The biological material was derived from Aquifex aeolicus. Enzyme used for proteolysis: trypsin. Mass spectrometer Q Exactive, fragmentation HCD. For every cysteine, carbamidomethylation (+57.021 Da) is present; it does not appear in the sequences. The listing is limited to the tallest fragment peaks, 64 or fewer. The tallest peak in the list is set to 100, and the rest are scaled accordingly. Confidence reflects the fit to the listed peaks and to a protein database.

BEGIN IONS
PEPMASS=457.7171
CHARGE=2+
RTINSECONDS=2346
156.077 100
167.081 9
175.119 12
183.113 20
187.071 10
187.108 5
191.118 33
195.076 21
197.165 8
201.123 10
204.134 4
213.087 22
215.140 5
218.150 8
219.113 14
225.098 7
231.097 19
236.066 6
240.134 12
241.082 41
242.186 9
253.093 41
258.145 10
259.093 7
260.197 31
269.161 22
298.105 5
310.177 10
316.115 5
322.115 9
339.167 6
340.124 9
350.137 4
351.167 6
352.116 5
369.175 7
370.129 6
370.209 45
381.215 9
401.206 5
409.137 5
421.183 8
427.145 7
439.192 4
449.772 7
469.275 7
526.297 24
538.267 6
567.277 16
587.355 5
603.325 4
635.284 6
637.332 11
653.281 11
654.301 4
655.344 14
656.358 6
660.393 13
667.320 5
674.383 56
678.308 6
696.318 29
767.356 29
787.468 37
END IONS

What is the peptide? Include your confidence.
* FAEGEYAK	0.99

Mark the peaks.
191.118 a2
767.356 y7
696.318 y6
567.277 y5
219.113 b2
201.123 y2-NH3
381.215 y3
218.150 y2
678.308 y6-H2O

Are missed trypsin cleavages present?
No.